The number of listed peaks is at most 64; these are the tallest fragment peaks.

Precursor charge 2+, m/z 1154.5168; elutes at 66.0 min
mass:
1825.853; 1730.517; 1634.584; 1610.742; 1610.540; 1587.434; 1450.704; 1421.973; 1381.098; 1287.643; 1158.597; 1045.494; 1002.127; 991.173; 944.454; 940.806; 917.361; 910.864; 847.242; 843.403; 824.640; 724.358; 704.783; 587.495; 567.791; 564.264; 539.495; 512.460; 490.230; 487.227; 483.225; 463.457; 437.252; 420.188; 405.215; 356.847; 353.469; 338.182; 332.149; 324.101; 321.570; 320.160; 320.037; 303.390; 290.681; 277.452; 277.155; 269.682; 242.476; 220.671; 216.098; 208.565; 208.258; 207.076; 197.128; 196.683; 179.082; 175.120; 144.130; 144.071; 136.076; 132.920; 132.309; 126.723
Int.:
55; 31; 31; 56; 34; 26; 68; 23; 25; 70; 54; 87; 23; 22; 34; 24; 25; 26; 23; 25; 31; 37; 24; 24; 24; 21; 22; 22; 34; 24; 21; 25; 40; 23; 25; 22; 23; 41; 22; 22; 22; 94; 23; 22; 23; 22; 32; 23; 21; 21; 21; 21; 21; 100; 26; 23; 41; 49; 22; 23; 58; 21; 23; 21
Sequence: [+43.0058]-YLYSQC[+57.0215]YELTTNEYVYR (99%)
Mods: carbamylation on the N-terminus and carbamidomethylation on C6
Molecular formula: C104H146N24O34S
Calculated monoisotopic mass: 2307.0154 Da
Error: +1.6 ppm
Share of listed intensity explained: 44%
Backbone bonds with an ion: 13 of 16
From protein: Glucosidase 2 subunit beta (PRKCSH, P14314)
Position in protein: 410-426
Organism: Homo sapiens
Neutral mass: 2307.019 Da
Residues the ladder does not order: S4-Q5, N12-Y14
Fragment ions:
m/z 175.120: y1
m/z 338.182: y2
m/z 437.252: y3
m/z 843.403: y6
m/z 944.454: y7
m/z 1045.494: y8
m/z 1158.597: y9
m/z 1287.643: y10
m/z 1450.704: y11
m/z 1610.742: y12
m/z 207.076: b1
m/z 320.160: b2
m/z 483.225: b3
m/z 179.082: a1
m/z 216.098: int SQ
m/z 277.155: int LY
m/z 324.101: int C[+57.0215]Y
m/z 136.076: imm Y

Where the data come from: Species sampled: Homo sapiens. Sample conditions: clinical group: histologically normal; time: adult; material: monocytes; extract: basic reversed-phase peptide fractionation; method: basic reversed-phase fractionation, LTQ Orbitrap Elite; fraction: 12. Fragmentation: HCD.